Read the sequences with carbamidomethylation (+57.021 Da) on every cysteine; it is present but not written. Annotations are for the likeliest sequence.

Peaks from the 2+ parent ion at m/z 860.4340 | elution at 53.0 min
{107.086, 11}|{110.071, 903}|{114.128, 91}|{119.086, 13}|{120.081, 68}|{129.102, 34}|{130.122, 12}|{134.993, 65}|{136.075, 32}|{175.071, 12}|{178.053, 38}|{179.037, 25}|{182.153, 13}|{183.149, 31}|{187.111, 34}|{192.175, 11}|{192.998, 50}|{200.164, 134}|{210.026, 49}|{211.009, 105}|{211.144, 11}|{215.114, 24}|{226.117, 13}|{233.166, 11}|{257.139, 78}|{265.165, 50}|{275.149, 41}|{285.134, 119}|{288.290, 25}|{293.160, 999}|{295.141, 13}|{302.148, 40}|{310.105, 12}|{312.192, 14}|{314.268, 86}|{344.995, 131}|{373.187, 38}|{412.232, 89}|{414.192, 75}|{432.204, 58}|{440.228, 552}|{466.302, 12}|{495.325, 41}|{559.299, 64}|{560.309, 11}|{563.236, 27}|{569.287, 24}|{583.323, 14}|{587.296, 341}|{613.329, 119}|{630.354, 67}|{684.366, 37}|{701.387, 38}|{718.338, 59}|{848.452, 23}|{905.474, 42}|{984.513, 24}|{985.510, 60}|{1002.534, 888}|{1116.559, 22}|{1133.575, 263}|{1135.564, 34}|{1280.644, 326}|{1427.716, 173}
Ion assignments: y6 at 630.354, y7 at 701.387, y8 at 848.452, y9 at 905.474, y10 at 1002.534, y11 at 1133.575, y12 at 1280.644, y13 at 1427.716, b2 at 293.160, b3 at 440.228, b4 at 587.296, b5 at 718.338, y2-NH3 at 215.114, y3-NH3 at 302.148, y6-NH3 at 613.329, y7-NH3 at 684.366, y10-H2O at 984.513, y10-NH3 at 985.510, y11-NH3 at 1116.559, b2-H2O at 275.149, b4-H2O at 569.287, a2 at 265.165, a3 at 412.232, a4 at 559.299, int. PL-CO at 183.149, int. PL at 211.144, int. HF-CO at 257.139, int. HF at 285.134, int. FF at 295.141, int. PLT at 312.192, int. PGFA at 373.187, int. HFF at 432.204, int. PGFAPL at 583.323, imm(H) at 110.071, imm(F) at 120.081
Top hit: [+42.0106]-LHFFMPGFAPLTSRG
Confidence: 0.99
Modified residues: acetylation on the N-terminus
Chemical formula: C82H118N20O19S
Calculated monoisotopic mass: 1718.8603 Da
Precursor mass error: -4.0 ppm
Intensity explained: 83%
Backbone bonds with an ion: 8 of 14
Measured neutral mass: 1718.853 Da

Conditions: Sample species: Homo sapiens. Peptide fragmentation: HCD.